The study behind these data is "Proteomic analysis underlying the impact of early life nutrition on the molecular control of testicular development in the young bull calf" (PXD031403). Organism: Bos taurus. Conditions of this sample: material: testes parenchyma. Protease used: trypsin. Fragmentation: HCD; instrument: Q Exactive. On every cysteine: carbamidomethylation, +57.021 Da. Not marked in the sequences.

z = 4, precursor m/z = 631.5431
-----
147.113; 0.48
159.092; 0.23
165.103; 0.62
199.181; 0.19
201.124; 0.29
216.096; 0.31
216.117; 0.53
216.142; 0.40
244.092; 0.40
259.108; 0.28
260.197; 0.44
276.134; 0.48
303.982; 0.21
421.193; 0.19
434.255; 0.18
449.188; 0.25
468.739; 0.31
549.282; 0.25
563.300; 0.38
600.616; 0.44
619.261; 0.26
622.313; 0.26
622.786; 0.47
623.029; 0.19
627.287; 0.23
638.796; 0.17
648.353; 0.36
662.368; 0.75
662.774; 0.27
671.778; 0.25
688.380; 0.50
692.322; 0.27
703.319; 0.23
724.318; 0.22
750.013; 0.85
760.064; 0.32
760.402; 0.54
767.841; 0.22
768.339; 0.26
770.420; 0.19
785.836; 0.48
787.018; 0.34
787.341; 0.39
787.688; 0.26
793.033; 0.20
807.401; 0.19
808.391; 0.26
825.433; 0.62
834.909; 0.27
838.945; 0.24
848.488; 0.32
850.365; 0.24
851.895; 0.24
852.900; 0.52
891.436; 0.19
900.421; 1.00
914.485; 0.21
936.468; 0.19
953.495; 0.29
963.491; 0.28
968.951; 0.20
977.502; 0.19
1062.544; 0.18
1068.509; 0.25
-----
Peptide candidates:
1) FQSSHHPSDMTSLDQYVERMK (99%)
Molecular formula: C107H163N31O36S2
Share of listed intensity explained: 45%
Bond coverage: 12 of 20
Source protein: Endoplasmin (HSP90B1, Q95M18)
Protein's organism: Bos taurus
Precursor neutral mass: 2522.143 Da
Assigned peaks: {"900.421": "y15(2+)", "750.013": "y19(3+)", "662.368": "y5", "825.433": "y6", "785.836": "b14(2+)", "276.134": "b2", "147.113": "y1", "600.616": "y15(3+)", "244.092": "int(DQ)", "563.300": "y4", "468.739": "y7-NH3(2+)", "201.124": "int(SL)", "953.495": "y7", "259.108": "b2-NH3", "662.774": "b12-H2O(2+)", "619.261": "b11-H2O(2+)", "449.188": "int(SSHH)", "671.778": "b12(2+)", "1068.509": "y8", "851.895": "y14(2+)", "627.287": "parent-NH3(4+)", "724.318": "b6", "968.951": "y16(2+)", "936.468": "y7-NH3", "434.255": "y3"}